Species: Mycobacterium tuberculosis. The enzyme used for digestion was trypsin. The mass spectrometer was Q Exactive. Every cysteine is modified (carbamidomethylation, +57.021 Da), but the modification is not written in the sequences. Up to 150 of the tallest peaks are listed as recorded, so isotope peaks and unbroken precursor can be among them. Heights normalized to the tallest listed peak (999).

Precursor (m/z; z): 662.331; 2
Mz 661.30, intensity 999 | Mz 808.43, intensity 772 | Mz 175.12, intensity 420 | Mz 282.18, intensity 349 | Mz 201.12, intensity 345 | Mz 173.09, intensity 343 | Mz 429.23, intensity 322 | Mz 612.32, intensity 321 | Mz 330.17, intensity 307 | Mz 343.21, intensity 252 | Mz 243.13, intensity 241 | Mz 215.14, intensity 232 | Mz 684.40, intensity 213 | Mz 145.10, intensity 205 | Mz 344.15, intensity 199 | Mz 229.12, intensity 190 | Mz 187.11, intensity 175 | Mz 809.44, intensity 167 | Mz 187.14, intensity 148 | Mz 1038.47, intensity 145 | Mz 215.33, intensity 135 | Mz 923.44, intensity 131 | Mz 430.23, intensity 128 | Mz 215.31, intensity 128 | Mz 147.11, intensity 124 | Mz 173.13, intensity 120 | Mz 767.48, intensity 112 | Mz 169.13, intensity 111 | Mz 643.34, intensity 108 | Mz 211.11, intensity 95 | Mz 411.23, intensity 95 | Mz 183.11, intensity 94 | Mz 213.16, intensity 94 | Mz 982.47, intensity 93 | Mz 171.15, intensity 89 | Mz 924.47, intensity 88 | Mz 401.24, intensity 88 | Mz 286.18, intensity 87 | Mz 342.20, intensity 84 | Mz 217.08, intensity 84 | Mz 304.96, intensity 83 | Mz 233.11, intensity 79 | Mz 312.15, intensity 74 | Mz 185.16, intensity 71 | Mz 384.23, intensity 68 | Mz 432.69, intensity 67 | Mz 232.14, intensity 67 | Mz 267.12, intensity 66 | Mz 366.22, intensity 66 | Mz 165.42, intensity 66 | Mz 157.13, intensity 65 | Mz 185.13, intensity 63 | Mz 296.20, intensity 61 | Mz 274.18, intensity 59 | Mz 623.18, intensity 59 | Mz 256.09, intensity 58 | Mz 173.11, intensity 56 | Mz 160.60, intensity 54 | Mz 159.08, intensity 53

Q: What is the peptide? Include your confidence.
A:
- TALDDPVGPDAPR 99%

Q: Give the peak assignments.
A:
ion	m/z
a2	145.10
b2	173.09
y1	175.12
b3	286.18
y3	343.21
internal LDD	344.15
y6	612.32
y8	808.43
y8 isotope	809.44
y9	923.44
y10	1038.47

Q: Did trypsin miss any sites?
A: Zero missed sites.

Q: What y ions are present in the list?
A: y1, y3, y6, y8, y9 and y10.

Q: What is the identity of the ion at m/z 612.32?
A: The ion y6 accounts for m/z 612.32: the last 6 residues (GPDAPR), charge 1+.